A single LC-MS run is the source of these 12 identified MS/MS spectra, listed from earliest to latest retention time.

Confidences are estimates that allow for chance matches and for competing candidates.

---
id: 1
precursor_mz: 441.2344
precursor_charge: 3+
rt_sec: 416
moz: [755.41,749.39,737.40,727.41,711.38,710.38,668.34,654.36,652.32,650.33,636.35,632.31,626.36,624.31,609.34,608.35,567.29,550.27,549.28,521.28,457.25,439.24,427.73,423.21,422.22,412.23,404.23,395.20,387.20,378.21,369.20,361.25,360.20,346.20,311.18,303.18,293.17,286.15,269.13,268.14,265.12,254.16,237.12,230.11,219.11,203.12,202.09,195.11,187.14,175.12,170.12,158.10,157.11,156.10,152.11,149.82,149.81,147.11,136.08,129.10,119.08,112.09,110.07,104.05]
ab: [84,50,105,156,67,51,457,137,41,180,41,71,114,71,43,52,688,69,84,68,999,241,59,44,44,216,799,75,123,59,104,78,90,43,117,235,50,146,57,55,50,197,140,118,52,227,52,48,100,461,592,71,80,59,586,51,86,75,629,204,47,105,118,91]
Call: RPGEK(hib)TYTQR
ID confidence: highly likely
Other candidates: none found
PTMs: hydroxyisobutyrylation on K5; Taxon: Mus musculus; Residues the ladder does not order: R1-P2, E4-K5
Peak annotations:
mz,ion
404.23,y3
567.29,y4
136.08,immonium Y
175.12,y1
668.34,y5
303.18,y2
254.16,b2
650.33,y5-H2O
727.41,a6
286.15,y2-NH3
237.12,int(TY-CO)
654.36,b5
387.20,y3-NH3
230.11,int(TQ)
311.18,b3
626.36,a5
737.40,b6-H2O
112.09,immonium R-NH3
369.20,b6-H2O(2+)
755.41,b6
549.28,y4-H2O
157.11,y1-H2O
550.27,y4-NH3
378.21,b6(2+)
293.17,b3-H2O
265.12,int(TY)
422.22,b4-H2O
636.35,b5-H2O

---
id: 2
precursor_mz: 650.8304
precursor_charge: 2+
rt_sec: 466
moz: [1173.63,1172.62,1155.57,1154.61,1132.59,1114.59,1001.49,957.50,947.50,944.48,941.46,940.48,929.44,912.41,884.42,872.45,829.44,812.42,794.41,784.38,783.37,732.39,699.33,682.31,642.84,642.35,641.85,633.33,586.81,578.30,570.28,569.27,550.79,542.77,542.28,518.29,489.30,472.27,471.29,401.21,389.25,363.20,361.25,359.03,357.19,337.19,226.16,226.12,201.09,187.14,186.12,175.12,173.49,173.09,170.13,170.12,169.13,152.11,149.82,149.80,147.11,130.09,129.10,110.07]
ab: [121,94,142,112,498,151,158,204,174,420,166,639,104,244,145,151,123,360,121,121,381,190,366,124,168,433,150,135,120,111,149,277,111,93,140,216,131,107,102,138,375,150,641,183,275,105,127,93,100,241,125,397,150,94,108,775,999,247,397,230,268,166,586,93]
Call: AERPDVDEK(hib)R
ID confidence: highly likely
Other candidates: none found
PTMs: hydroxyisobutyrylation on K9; Taxon: Mus musculus; Residues the ladder does not order: A1-E2, P4-D5
Peak annotations:
mz,ion
944.48,y7
175.12,y1
783.37,b7
389.25,y2
569.27,b5
357.19,b3
912.41,b8
518.29,y3
732.39,y5
542.28,y8-NH3(2+)
633.33,y4
550.79,y8(2+)
201.09,b2
173.09,a2

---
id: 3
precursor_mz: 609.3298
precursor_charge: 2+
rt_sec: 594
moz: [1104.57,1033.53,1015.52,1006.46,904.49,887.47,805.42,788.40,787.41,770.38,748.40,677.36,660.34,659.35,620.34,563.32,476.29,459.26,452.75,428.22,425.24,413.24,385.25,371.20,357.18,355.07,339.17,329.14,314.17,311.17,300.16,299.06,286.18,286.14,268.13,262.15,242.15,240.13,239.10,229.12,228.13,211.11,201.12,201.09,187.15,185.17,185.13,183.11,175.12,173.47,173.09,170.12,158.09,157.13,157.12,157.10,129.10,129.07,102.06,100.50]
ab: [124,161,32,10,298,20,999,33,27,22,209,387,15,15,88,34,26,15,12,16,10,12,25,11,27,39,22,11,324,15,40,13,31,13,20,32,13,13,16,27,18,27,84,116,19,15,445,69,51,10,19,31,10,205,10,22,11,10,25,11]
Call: IAEVGAGGSK(hib)SR
ID confidence: highly likely
Other candidates: none found
PTMs: hydroxyisobutyrylation on K10; Taxon: Mus musculus; Residues the ladder does not order: none
Peak annotations:
mz,ion
805.42,y8
185.13,b2
677.36,y6
314.17,b3
904.49,y9
748.40,y7
157.13,a2
1033.53,y10
1104.57,y11
201.09,int(AE)
620.34,y5
201.12,int(EV-CO)
175.12,y1
300.16,int(AEV)
563.32,y4
788.40,y8-NH3
1015.52,y10-H2O
262.15,y2
286.18,a3
229.12,int(EV)
211.11,int(EV-H2O)
787.41,y8-H2O
357.18,int(AEVG)
476.29,y3
385.25,a4
102.06,immonium E
157.10,int(VG)
268.13,int(EVG-H2O)
173.09,int(AE-CO)
228.13,int(VGA)
459.26,y3-NH3
659.35,y6-H2O
286.14,int(EVG)
413.24,b4
452.75,y9(2+)
129.10,int(VG-CO)
129.07,int(GA)
158.09,y1-NH3

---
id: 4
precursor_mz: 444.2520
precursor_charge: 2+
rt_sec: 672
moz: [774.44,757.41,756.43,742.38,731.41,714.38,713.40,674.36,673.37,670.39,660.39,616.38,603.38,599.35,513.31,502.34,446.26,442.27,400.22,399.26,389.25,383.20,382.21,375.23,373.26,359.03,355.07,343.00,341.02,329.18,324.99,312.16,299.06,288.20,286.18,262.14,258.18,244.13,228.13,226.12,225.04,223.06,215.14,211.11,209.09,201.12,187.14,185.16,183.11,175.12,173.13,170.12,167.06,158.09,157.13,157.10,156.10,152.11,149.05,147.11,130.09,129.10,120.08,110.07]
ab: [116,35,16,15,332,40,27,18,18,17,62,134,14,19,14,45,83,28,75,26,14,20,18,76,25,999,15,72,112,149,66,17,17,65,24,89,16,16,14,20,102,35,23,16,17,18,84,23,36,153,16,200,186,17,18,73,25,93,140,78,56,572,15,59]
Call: GVDNK(hib)IR
ID confidence: highly likely
Other candidates: none found
PTMs: hydroxyisobutyrylation on K5; Taxon: Mus musculus; Residues the ladder does not order: G1-V2
Peak annotations:
mz,ion
129.10,a2
731.41,y5
175.12,y1
616.38,y4
157.10,b2
288.20,y2
502.34,y3
714.38,y5-NH3
442.27,int(NK(hib)I)
713.40,y5-H2O
599.35,y4-NH3
158.09,y1-NH3
244.13,a3

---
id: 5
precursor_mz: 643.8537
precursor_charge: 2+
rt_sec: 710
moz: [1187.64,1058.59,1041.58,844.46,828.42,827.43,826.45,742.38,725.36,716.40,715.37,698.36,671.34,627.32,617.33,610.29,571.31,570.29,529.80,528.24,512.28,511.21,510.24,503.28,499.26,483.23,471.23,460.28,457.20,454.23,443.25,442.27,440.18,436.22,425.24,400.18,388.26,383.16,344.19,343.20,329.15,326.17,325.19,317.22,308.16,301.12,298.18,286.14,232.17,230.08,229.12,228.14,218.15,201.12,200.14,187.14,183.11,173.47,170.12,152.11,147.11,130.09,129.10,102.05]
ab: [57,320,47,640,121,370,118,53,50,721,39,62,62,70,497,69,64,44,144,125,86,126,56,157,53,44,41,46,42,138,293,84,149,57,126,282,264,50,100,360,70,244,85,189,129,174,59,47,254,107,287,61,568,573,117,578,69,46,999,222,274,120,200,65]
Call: VEK(hib)QVNDAVAK
ID confidence: highly likely
Other candidates: none found
PTMs: hydroxyisobutyrylation on K3; Taxon: Mus musculus; Residues the ladder does not order: V1-E2
Peak annotations:
mz,ion
716.40,y7
844.46,y8
201.12,a2
218.15,y2
617.33,y6
827.43,y8-NH3
343.20,int(K(hib)Q)
1058.59,y9
443.25,b3
229.12,b2
400.18,int(VNDA)
147.11,y1
388.26,y4
129.10,y1-H2O
317.22,y3
301.12,int(NDA)
503.28,y5
529.80,y9(2+)
425.24,b3-H2O
130.09,y1-NH3
826.45,y8-H2O
200.14,y2-H2O
230.08,int(ND)
329.15,int(VND)
102.05,immonium E
571.31,b4
228.14,int(QV)
286.14,int(DAV)
457.20,int(QVND)

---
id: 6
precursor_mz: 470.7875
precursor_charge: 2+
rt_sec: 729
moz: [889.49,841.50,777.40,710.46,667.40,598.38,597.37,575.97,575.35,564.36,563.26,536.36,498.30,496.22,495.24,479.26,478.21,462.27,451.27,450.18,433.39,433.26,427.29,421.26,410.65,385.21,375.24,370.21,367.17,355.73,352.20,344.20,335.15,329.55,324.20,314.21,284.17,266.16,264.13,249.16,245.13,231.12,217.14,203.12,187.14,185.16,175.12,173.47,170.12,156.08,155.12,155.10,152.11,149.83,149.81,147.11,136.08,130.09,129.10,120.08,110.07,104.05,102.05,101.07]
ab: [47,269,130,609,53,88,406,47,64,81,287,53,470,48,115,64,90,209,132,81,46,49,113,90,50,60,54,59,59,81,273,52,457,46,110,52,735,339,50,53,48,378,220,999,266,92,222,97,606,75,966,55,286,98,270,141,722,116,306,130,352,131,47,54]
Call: VMLVK(hib)HK
ID confidence: highly likely
Other candidates: none found
PTMs: hydroxyisobutyrylation on K5; Residues the ladder does not order: none
Peak annotations:
mz,ion
203.12,a2
284.17,y2
710.46,y5
498.30,y3
597.37,y4
231.12,b2
110.07,immonium H
266.16,y2-H2O
129.10,y1-H2O
841.50,y6
462.27,p-NH3(2+)
147.11,y1
451.27,int(VK(hib)H)
104.05,immonium M
130.09,y1-NH3
427.29,int(LVK(hib))
421.26,y6(2+)
355.73,y5(2+)
344.20,b3

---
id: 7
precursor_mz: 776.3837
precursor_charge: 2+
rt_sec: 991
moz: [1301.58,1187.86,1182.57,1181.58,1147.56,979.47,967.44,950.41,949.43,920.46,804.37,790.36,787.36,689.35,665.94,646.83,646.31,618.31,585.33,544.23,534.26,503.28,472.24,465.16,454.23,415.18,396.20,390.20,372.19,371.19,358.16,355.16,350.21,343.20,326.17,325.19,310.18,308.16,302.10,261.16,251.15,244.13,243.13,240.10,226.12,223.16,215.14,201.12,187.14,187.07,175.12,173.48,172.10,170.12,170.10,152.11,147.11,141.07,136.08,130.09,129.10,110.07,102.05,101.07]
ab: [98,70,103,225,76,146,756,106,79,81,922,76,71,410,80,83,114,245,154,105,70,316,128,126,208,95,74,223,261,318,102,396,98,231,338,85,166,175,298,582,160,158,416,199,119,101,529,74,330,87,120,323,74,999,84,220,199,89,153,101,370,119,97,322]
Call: IEQK(hib)YDADLENK
ID confidence: highly likely
Other candidates: none found
PTMs: hydroxyisobutyrylation on K4; Residues the ladder does not order: I1-E2
Peak annotations:
mz,ion
804.37,y7
967.44,y8
261.16,y2
215.14,a2
243.13,b2
689.35,y6
129.10,y1-H2O
101.07,immonium Q
371.19,b3
503.28,y4
302.10,int(DAD)
372.19,y3-H2O
618.31,y5
343.20,a3
1181.58,y9
390.20,y3
147.11,y1
244.13,y2-NH3
585.33,b4
136.08,immonium Y
465.16,int(YDAD)
646.31,b10(2+)
950.41,y8-NH3
358.16,int(DLE)
130.09,y1-NH3
102.05,immonium E
415.18,int(DADL)
187.07,int(DA)
949.43,y8-H2O
787.36,y7-NH3

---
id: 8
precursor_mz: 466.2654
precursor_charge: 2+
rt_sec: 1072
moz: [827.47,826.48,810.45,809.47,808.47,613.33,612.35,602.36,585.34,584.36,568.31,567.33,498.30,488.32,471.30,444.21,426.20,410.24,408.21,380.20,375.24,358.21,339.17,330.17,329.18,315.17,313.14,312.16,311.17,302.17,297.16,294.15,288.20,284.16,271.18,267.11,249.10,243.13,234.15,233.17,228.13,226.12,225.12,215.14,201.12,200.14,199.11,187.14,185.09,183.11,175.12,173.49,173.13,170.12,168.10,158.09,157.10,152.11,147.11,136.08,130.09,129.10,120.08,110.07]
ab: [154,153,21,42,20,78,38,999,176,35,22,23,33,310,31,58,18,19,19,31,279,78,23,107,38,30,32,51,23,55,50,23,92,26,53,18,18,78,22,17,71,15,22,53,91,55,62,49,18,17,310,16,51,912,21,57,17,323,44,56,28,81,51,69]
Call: DK(hib)NLSLR
ID confidence: highly likely
Other candidates: none found
PTMs: hydroxyisobutyrylation on K2; Residues the ladder does not order: D1-K2
Peak annotations:
mz,ion
602.36,y5
175.12,y1
488.32,y4
375.24,y3
585.34,y5-NH3
330.17,b2
288.20,y2
201.12,int(LS)
358.21,y3-NH3
228.13,int(NL)
444.21,b3
158.09,y1-NH3
302.17,a2
200.14,int(NL-CO)
271.18,y2-NH3
312.16,b2-H2O
173.13,int(LS-CO)
297.16,int(NLS-H2O)
329.18,int(K(hib)N)
584.36,y5-H2O
313.14,b2-NH3
471.30,y4-NH3
315.17,int(NLS)
426.20,b3-H2O
183.11,int(LS-H2O)

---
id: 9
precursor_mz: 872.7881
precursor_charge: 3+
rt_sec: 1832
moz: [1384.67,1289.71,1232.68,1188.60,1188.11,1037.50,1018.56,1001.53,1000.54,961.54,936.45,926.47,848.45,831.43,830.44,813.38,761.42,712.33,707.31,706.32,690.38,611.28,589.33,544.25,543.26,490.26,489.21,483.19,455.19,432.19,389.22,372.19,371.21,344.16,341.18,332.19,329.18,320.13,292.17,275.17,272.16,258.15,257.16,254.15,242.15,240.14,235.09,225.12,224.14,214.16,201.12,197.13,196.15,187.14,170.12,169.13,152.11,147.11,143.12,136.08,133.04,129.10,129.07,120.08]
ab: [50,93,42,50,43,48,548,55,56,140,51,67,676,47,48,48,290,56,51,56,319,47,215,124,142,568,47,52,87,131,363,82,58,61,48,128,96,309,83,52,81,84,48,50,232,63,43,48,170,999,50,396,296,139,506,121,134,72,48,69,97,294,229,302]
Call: QIFGDYKTTIC(cam)GK(hib)GLSATVTGGQK
ID confidence: highly likely
Other candidates: none found
PTMs: carbamidomethylation on C11 and hydroxyisobutyrylation on K13; Taxon: Mus musculus; Residues the ladder does not order: Q1-I2, G4-C11, T20-G21
Peak annotations:
mz,ion
214.16,a2
848.45,y9
490.26,y5
1018.56,y11
389.22,b3
690.38,y7
320.13,int(FGD)
120.08,immonium F
129.10,y1-H2O
761.42,y8
242.15,b2
589.33,y6
224.14,b2-H2O
543.26,b5-H2O
961.54,y10
432.19,int(C(cam)GK(hib))
332.19,y3
544.25,b5-NH3
133.04,immonium C(cam)
329.18,int(GK(hib)G)
1289.71,y13
258.15,y2-NH3
292.17,int(YK)
372.19,b3-NH3
272.16,int(GK(hib))
147.11,y1
136.08,immonium Y
344.16,int(TGGQ)
371.21,b3-H2O
1000.54,y11-H2O
706.32,b6-H2O
1001.53,y11-NH3
275.17,y2
483.19,int(FGDY)
707.31,b6-NH3
936.45,b8-NH3
1384.67,b12
201.12,int(LS)
830.44,y9-H2O
1037.50,b9-NH3
257.16,y2-H2O
225.12,b2-NH3
489.21,int(C(cam)GK(hib)G)
831.43,y9-NH3
1188.11,y22(2+)
1232.68,y12

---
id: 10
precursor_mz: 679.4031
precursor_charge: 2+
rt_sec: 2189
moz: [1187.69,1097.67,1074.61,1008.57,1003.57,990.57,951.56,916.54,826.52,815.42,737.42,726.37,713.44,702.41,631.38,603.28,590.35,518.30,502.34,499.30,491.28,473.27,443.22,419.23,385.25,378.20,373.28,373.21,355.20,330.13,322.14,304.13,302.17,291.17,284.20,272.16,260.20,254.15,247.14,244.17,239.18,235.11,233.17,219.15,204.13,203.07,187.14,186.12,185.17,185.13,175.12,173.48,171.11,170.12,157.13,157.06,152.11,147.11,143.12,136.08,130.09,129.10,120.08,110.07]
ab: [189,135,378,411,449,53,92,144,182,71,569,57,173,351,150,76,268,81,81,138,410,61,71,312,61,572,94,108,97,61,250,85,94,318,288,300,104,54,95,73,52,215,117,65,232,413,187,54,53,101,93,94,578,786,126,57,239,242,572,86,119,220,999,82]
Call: AVLASK(hib)AEELLK
ID confidence: highly likely
Other candidates: none found
PTMs: hydroxyisobutyrylation on K6; Taxon: Mus musculus; Residues the ladder does not order: A1-V2, A7-E9
Peak annotations:
mz,ion
171.11,b2
143.12,a2
1003.57,y8
1074.61,y9
702.41,y6
272.16,int(LAS)
284.20,b3
147.11,y1
129.10,y1-H2O
1187.69,y10
916.54,y7
130.09,y1-NH3
373.21,int(ASK(hib))
260.20,y2
355.20,int(ASK(hib)-H2O)
373.28,y3
330.13,int(AEE)
254.15,int(LAS-H2O)

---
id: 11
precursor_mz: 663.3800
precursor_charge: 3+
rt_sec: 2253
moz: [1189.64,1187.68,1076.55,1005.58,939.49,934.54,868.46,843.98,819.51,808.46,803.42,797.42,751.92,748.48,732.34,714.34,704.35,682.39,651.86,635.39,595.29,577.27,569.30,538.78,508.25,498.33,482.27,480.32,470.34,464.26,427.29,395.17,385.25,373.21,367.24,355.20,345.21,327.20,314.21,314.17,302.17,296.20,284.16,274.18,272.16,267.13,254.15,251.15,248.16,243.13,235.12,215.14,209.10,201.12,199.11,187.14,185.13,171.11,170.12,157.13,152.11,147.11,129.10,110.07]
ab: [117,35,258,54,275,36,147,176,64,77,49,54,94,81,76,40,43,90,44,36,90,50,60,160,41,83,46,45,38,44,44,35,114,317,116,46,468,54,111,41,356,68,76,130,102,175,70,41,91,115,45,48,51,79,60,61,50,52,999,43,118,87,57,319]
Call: SK(hib)ALSLLLHAADISHPTK
ID confidence: highly likely
Other candidates: none found
PTMs: hydroxyisobutyrylation on K2; Taxon: Mus musculus; Residues the ladder does not order: S1-K2, S5-L6
Peak annotations:
mz,ion
345.21,y3
302.17,b2
110.07,immonium H
373.21,b3
939.49,y9
1076.55,y10
843.98,y16(2+)
538.78,y10(2+)
868.46,y8
274.18,a2
1189.64,y11
385.25,int(ALSL)
314.21,int(LSL)
272.16,int(ALS)
751.92,y14(2+)
248.16,y2
682.39,y6
147.11,y1
201.12,int(LS)
808.46,y15(2+)
284.16,b2-H2O
254.15,int(ALS-H2O)
296.20,int(LSL-H2O)
569.30,y5
199.11,int(PT)
129.10,y1-H2O
327.20,y3-H2O
797.42,y7
171.11,int(PT-CO)
209.10,int(HA)
185.13,int(AL)
482.27,y4
355.20,b3-H2O
235.12,int(HP)
427.29,int(LSLL)
464.26,y4-H2O
651.86,y12(2+)
157.13,int(AL-CO)
251.15,int(LH)
395.17,int(HAAD)

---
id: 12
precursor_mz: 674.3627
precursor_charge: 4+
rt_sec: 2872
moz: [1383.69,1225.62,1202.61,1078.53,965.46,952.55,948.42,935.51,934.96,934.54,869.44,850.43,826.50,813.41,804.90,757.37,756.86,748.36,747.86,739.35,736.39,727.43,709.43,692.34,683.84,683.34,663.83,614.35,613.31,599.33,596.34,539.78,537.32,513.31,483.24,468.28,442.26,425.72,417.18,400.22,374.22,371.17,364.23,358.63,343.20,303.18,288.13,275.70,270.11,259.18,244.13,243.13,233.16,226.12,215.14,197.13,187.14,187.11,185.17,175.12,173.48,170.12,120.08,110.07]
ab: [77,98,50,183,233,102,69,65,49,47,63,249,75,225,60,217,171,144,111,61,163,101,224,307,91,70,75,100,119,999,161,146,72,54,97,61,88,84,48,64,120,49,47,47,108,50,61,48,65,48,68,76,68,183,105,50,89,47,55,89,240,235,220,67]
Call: AGK(hib)GLTIVGSVLEGTFLDNHPQAQR
ID confidence: highly likely
Other candidates: none found
PTMs: hydroxyisobutyrylation on K3; Taxon: Mus musculus; Residues the ladder does not order: A1-K3, S10-V11, P21-Q22
Peak annotations:
mz,ion
599.33,y5
692.34,y12(2+)
850.43,y7
965.46,y8
813.41,y14(2+)
709.43,b7-H2O
120.08,immonium F
757.37,y13(2+)+i
226.12,int(PQ)
1078.53,y9
756.86,y13(2+)
736.39,y6
596.34,b6-H2O
539.78,y9(2+)
748.36,y13-NH3(2+)
374.22,y3
613.31,y10(2+)
747.86,y13-H2O(2+)
343.20,b3
215.14,int(LT)
952.55,b10-H2O
727.43,b7
614.35,b6
1225.62,y10
683.84,y12-NH3(2+)
187.14,int(LT-CO)
175.12,y1
442.26,b9(2+)
425.72,y7(2+)
1383.69,y12
243.13,int(LE)
663.83,y11(2+)
826.50,b8
683.34,y12-H2O(2+)
948.42,y8-NH3
244.13,int(VGS)
110.07,immonium H
400.22,b4
804.90,y14-NH3(2+)
513.31,b5
197.13,int(LT-H2O)
303.18,y2
934.96,y17(2+)
364.23,b7(2+)
187.11,int(SV)

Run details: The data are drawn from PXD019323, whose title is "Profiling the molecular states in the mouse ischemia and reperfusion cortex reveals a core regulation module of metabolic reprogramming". The sample was obtained from Mus musculus. The study examines how lactate accumulating during the ischemia stage of ischemic stroke affects brain injury through protein lysine lactylation. Label-free proteome and lactylproteome profiling compared mouse ischemic cortex from sham mice, mice after 6 h ischemia, and mice after 1.5 h ischemia plus 24 h reperfusion, with three replicates per group. The proteins underwent trypsin digestion. Note that the data were acquired on Q Exactive Plus with HCD fragmentation.